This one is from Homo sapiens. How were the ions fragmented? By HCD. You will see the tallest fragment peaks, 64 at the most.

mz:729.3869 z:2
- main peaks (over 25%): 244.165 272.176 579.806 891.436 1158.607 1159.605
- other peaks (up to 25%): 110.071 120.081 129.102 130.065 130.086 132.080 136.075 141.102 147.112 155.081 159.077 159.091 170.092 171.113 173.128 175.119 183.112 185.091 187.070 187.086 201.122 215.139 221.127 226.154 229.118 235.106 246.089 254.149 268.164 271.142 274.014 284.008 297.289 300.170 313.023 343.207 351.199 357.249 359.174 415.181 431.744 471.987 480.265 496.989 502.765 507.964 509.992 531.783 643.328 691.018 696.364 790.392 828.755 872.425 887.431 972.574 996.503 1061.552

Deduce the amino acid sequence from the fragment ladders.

The precursor at m/z 729.3869, charge 2+, has a neutral mass of 1456.759 Da.

The y series goes from the C-terminus, and its starting value is water plus a proton (19.018):
y1 175.119: +156.101 = R
y2 272.176: +97.057 = P
y3 343.207: +71.031 = A
y4 480.265: +137.058 = H
y5 643.328: +163.063 = Y
y6 790.392: +147.064 = F
y7 891.436: +101.044 = T
y9 1061.552: +170.116 = perhaps A + V, or G + L/I (order unknown)
y10 1158.607: +97.055 = P
Last y ion to whole peptide (MH+): 299.16 = perhaps L/I + W (order unknown)

That gives [gap 299.16]P[gap 170.116]TFYHAPR; these steps do not settle the rest.

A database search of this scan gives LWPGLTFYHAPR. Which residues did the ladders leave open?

LW accounts for the 299.16 gap (calc. 299.163).
GL accounts for the 170.116 gap (calc. 170.106).
The whole peptide comes to 1456.762 Da, against 1456.759 measured.

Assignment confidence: near certain
Peaks accounted for: y10(2+) at 579.806; y10+i at 1159.605; y10 at 1158.607; y2 at 272.176; y7 at 891.436; y6 at 790.392; immonium F at 120.081; y5 at 643.328; PGL internal at 268.164; y3 at 343.207; y4 at 480.265; PG internal at 155.081; y9 at 1061.552; immonium W at 159.091; b2 at 300.170; LT internal at 215.139; immonium Y at 136.075; y1 at 175.119; y8(2+) at 502.765; GL internal at 171.113; immonium H at 110.071